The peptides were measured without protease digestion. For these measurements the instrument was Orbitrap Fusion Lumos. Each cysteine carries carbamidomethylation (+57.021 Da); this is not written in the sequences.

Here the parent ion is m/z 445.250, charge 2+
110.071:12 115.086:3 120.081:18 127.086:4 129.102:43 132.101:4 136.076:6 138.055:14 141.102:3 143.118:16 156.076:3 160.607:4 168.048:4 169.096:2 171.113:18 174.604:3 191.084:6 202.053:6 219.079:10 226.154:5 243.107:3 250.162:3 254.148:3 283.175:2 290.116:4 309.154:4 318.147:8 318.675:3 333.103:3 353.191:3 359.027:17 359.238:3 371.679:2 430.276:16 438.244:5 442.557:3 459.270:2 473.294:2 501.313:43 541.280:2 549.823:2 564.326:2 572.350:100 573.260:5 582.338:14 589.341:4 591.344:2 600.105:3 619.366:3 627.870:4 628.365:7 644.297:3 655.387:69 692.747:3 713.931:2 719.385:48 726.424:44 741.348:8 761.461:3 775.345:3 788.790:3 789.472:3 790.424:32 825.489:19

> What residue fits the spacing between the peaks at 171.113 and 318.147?
Gap of 147.034 observed, consistent with residue mass 147.035 for methionine (M) with oxidation.

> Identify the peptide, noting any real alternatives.
VAM[+15.9949]AAARAL
Match probability: 98%

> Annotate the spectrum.
132.101 y(1)+
359.238 y(3)+
430.276 y(4)+
501.313 y(5)+
572.350 y(6)+
719.385 y(7)+
790.424 y(8)+
171.113 b(2)+
318.147 b(3)+
655.387 y(7)-CH4SO+
726.424 y(8)-CH4SO+
254.148 b(3)-CH4SO+
143.118 a(2)+
191.084 int(AM[+15.9949]-CO)
219.079 int(AM[+15.9949])
290.116 int(AM[+15.9949]A)

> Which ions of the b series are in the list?
b2 and b3.

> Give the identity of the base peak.
At m/z 572.350: y(6)+, corresponding to the last 6 residues (AAARAL), charge 1+.

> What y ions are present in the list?
y1, y3, y4, y5, y6, y7 and y8.

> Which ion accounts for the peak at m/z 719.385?
Peak at m/z 719.385, assigned y(7)+: the last 7 residues (MAAARAL), charge 1+.